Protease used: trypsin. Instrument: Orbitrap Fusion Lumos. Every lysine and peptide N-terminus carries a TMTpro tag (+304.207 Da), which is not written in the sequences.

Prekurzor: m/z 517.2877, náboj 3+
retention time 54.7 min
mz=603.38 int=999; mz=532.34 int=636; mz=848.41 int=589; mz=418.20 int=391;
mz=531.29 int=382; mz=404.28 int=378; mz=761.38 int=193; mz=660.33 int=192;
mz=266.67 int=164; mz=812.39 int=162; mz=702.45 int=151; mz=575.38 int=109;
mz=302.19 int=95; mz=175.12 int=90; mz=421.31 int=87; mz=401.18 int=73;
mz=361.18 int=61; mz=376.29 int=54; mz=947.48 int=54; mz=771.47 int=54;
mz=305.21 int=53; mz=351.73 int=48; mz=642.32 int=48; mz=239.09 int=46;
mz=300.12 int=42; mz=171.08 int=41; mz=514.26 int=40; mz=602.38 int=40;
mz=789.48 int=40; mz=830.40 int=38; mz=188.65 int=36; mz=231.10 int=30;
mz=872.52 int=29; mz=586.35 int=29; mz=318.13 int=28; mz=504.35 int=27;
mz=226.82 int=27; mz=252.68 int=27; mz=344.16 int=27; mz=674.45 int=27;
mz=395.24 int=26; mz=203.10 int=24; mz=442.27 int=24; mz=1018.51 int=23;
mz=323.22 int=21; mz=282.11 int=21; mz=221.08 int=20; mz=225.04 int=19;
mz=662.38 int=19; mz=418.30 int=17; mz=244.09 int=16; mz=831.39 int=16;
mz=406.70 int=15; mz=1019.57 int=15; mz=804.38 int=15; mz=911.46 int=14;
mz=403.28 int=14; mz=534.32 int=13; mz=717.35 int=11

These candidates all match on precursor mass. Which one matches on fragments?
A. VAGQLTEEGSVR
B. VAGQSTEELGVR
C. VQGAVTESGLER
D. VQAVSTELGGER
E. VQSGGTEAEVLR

Result: D, VQAVSTELGGER. Ion types: b and y; matched: 4 for A, 4 for B, 4 for C, 15 for D and 4 for E.

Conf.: firm
Assignments: 175.12 y1+, 203.10 TE-CO internal, 231.10 TE internal, 244.09 GGE internal, 300.12 STE-H2O internal, 305.21 whole tag, 318.13 STE internal, 344.16 y3-NH3+, 361.18 y3+, 376.29 a1+, 401.18 y4-NH3+, 404.28 b1+, 418.20 y4+, 504.35 a2+, 514.26 y5-NH3+, 531.29 y5+, 532.34 b2+, 575.38 a3+, 586.35 b3-NH3+, 603.38 b3+, 642.32 y6-H2O+, 660.33 y6+, 674.45 a4+, 702.45 b4+, 761.38 y7+, 771.47 b5-H2O+, 789.48 b5+, 830.40 y8-H2O+, 831.39 y8-NH3+, 848.41 y8+, 872.52 b6-H2O+, 947.48 y9+, 1018.51 y10+, 1019.57 b7+